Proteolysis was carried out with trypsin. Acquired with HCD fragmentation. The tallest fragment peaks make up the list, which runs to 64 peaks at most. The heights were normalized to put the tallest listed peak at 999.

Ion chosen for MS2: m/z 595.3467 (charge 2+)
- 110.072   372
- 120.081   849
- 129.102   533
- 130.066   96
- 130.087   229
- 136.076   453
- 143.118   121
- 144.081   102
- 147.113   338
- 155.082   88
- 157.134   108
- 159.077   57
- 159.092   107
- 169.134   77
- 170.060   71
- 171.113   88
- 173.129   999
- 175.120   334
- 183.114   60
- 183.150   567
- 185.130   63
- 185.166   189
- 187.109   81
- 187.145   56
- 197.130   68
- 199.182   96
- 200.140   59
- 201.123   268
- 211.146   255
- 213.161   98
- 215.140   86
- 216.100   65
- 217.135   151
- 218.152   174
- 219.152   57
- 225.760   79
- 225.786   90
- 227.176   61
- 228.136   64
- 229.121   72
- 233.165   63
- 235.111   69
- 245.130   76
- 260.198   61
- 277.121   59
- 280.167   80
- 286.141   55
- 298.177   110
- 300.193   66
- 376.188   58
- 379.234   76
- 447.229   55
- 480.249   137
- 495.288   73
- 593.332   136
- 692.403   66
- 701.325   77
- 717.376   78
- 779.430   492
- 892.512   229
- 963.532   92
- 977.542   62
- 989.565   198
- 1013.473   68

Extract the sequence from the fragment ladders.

Precursor neutral mass is 1188.679 Da (m/z 595.3467, charge state 2+).

Take water plus a proton (19.018) as the start and read the y series from the C-terminus:
y1 147.113: +128.095 = K
y2 218.152: +71.039 = A
y4 480.249: +262.097 = a gap (could be D + F, or M + M, in either order)
y5 593.332: +113.083 = L/I
y6 692.403: +99.071 = V
y7 779.430: +87.027 = S
y8 892.512: +113.082 = L/I
y9 989.565: +97.053 = P
Final y -> MH+: 200.12 = a gap (could be L/I + S, or T + V, in either order)

The b-ion series, read from the N-terminus, with a start of 1.007 (one proton):
b2 201.123: +200.116 = a gap (could be L/I + S, or T + V, in either order)
b3 298.177: +97.054 = P

These singly charged ions give only part of the sequence: (200.116 Da)PLSVL(262.097 Da)AK. Each L may be isoleucine.

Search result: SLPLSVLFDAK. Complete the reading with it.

SL accounts for the 200.116 gap (calc. 200.116).
FD accounts for the 262.097 gap (calc. 262.095).
Whole peptide: calculated 1188.675 Da, measured 1188.679.

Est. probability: 99%
Peak annotations:
| m/z | ion |
|---|---|
| 120.081 | immonium F |
| 129.102 | y1-H2O |
| 130.087 | y1-NH3 |
| 147.113 | y1 |
| 173.129 | a2 |
| 183.114 | b2-H2O |
| 183.150 | int. LP-CO |
| 185.166 | int. VL-CO |
| 187.109 | int. SV |
| 200.140 | y2-H2O |
| 201.123 | b2 |
| 211.146 | int. LP |
| 213.161 | int. VL |
| 218.152 | y2 |
| 280.167 | b3-H2O |
| 298.177 | b3 |
| 300.193 | int. LSV |
| 376.188 | int. LFD |
| 480.249 | y4 |
| 495.288 | y9^2+ |
| 593.332 | y5 |
| 692.403 | y6 |
| 779.430 | y7 |
| 892.512 | y8 |
| 989.565 | y9 |